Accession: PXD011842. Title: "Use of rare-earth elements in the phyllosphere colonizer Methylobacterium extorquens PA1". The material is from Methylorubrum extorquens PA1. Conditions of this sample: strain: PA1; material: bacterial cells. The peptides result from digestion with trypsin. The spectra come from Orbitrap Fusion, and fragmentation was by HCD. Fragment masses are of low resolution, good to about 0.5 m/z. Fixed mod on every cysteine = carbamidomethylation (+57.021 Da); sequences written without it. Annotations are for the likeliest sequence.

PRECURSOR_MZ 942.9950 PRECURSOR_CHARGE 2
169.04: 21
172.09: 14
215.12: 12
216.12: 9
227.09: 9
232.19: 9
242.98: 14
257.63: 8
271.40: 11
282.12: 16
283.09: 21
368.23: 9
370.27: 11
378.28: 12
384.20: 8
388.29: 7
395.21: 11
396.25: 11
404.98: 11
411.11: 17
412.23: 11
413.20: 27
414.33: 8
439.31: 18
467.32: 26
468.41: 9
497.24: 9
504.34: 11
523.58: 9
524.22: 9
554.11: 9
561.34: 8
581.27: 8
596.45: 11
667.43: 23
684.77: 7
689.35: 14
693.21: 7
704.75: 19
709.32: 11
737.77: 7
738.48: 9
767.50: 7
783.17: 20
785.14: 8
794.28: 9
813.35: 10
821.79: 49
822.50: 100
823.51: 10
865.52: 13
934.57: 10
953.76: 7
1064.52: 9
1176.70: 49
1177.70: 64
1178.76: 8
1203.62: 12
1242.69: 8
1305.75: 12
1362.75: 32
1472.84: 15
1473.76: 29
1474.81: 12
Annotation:
* 232.19 = y2 +GR
* 504.34 = y5 +NAS
* 667.43 = y6 +Y
* 865.52 = y8 +VV
* 1176.70 = y11 +PDV
* 737.77 = y15^2
* 821.79 = y17^2 +PA
* 242.98 = b2 +LE
* 411.11 = b4 +PA
* 524.22 = b5 +L
* 581.27 = b6 +G
* 709.32 = b8 +GA
* 215.12 = a2 or y2-17
Call: LEPALGGAPDVVVYNASGR [firm]
Chemical formula: C83H133N23O27; Precursor mass error: +0.7 ppm; Matched intensity: 23%; Backbone bonds with an ion: 9 of 18; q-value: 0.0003; Order not shown by the fragments: L1-E2, P3-A4, G7-A8, P9-V11, N15-S17, G18-R19